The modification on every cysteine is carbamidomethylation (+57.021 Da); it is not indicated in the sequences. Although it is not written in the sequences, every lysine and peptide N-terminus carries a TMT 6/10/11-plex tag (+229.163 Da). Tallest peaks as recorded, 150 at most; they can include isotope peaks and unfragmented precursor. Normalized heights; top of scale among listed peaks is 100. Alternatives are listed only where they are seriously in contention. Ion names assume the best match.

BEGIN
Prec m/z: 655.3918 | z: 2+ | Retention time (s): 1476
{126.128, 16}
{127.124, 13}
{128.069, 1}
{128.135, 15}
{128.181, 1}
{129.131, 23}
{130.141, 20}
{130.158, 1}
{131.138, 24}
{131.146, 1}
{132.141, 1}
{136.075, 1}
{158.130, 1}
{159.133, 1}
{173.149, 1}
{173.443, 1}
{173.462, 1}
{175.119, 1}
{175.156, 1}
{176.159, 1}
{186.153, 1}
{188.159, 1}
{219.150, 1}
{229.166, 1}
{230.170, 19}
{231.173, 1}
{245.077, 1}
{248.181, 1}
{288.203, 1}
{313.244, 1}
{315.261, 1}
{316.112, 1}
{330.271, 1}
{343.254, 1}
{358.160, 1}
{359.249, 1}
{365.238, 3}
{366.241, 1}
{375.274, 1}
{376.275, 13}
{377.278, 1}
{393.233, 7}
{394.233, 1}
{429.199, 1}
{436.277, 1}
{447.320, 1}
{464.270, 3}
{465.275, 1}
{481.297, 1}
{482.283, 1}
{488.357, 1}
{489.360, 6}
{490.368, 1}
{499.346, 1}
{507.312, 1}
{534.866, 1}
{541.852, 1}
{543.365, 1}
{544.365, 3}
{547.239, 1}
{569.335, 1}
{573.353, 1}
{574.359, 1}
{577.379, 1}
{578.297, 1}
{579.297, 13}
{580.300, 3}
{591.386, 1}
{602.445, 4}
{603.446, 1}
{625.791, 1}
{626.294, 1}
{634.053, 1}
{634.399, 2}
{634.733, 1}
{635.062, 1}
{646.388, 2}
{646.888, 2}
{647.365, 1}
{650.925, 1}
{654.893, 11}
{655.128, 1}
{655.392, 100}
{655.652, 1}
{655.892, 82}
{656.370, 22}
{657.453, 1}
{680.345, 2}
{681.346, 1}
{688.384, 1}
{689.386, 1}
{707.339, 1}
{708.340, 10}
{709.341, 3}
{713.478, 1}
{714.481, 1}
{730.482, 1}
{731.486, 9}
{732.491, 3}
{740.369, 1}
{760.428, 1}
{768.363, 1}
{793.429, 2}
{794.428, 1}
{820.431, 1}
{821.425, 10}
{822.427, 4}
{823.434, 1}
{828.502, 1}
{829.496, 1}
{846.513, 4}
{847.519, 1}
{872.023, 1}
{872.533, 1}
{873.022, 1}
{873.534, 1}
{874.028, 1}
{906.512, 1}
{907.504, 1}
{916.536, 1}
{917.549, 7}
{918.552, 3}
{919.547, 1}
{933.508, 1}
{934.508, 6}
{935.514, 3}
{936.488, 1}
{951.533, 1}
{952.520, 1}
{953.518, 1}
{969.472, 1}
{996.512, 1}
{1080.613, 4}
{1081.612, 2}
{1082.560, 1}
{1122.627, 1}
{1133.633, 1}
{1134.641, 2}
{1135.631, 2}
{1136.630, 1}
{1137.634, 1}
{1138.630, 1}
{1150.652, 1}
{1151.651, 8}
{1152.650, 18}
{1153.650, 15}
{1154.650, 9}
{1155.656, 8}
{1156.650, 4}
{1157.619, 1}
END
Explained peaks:
376.275: y1
489.360: y2
602.445: y3
731.486: y4
846.513: y5
917.549: y6
393.233: b1
464.270: b2
579.297: b3
708.340: b4
821.425: b5
934.508: b6
359.249: y1-NH3
713.478: y4-H2O
828.502: y5-H2O
365.238: a1
436.277: a2
680.345: a4
793.429: a5
906.512: a6
646.388: precursor-H2O++
655.392: precursor++
245.077: internal DE
316.112: internal ADE
358.160: internal DEL
429.199: internal ADEL
136.075: imm Y
230.170: intact tag
126.128: reporter ion
127.124: reporter ion
128.135: reporter ion
129.131: reporter ion
130.141: reporter ion
131.138: reporter ion
131.146: reporter ion
132.141: reporter ion isotope
231.173: intact tag isotope
366.241: a1 isotope
377.278: y1 isotope
394.233: b1 isotope
465.275: b2 isotope
490.368: y2 isotope
580.300: b3 isotope
603.446: y3 isotope
646.888: precursor-H2O++ isotope
655.892: precursor++ isotope
681.346: a4 isotope
709.341: b4 isotope
714.481: y4-H2O isotope
732.491: y4 isotope
794.428: a5 isotope
822.427: b5 isotope
823.434: b5 2nd isotope
847.519: y5 isotope
918.552: y6 isotope
935.514: b6 isotope
Hits:
* YADELIK - 95%
Elemental formula: C55[13C]8H102N10[15N]2O17
Theoretical neutral mass: 1308.7695 Da
Share of listed intensity explained: 75%
Precursor neutral mass: 1308.769 Da

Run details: Taxon: Arabidopsis thaliana. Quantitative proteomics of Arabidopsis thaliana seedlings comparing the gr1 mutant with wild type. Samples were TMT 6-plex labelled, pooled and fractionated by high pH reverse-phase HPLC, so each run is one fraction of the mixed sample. Sample details: material: seedling. Peptides were generated by digestion with trypsin. The instrument was Q Exactive, and the fragmentation method was HCD.